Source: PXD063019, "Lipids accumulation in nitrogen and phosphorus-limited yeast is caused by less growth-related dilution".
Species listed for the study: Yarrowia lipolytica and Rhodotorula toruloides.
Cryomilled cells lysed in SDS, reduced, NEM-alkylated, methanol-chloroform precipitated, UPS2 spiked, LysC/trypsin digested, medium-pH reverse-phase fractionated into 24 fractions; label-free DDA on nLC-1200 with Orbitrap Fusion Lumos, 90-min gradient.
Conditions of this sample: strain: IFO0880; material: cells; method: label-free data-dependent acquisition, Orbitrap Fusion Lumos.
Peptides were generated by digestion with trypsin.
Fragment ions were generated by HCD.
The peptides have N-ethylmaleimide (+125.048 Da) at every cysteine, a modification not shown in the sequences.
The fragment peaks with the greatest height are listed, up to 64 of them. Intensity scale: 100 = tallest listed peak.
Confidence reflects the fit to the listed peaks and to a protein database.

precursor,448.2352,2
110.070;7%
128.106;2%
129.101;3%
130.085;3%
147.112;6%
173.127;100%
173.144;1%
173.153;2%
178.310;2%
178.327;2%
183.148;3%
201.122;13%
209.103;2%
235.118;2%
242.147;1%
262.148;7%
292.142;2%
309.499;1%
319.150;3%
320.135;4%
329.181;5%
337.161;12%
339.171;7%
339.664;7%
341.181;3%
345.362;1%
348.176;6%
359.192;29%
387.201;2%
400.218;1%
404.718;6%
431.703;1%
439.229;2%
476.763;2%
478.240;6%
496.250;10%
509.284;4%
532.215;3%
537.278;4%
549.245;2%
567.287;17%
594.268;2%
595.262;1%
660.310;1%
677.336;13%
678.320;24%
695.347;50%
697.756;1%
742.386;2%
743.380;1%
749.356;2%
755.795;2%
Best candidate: SIQAHPDK
Match probability: 99%
Elemental formula: C38H62N12O13
Calculated monoisotopic mass: 894.4559 Da
Backbone bonds with an ion: 6 of 7
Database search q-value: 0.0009
Neutral mass: 894.456 Da
Order taken from the database: P6-D7
Explained peaks:
110.070;7% [imm(H)]
128.106;2% [?]
129.101;3% [y_1-H2O]
130.085;3% [y_1-NH3]
147.112;6% [y_1]
173.127;100% [a_2]
173.144;1% [?]
173.153;2% [?]
178.310;2% [?]
178.327;2% [?]
183.148;3% [?]
201.122;13% [b_2]
209.103;2% [int AH]
235.118;2% [int HP]
242.147;1% [int IQ]
262.148;7% [?]
292.142;2% [?]
309.499;1% [?]
319.150;3% [?]
320.135;4% [?]
329.181;5% [b_3]
337.161;12% [int QAH]
339.171;7% [y_6-H2O++]
339.664;7% [y_6-NH3++]
341.181;3% [y_3-H2O]
345.362;1% [?]
348.176;6% [y_6++]
359.192;29% [y_3]
387.201;2% [?]
400.218;1% [b_4]
404.718;6% [y_7++]
431.703;1% [?]
439.229;2% [precursor-H2O++]
476.763;2% [?]
478.240;6% [y_4-H2O]
496.250;10% [y_4]
509.284;4% [a_5]
532.215;3% [?]
537.278;4% [b_5]
549.245;2% [?]
567.287;17% [y_5]
594.268;2% [?]
595.262;1% [?]
660.310;1% [?]
677.336;13% [y_6-H2O]
678.320;24% [y_6-NH3]
695.347;50% [y_6]
697.756;1% [?]
742.386;2% [?]
743.380;1% [?]
749.356;2% [b_7]
755.795;2% [?]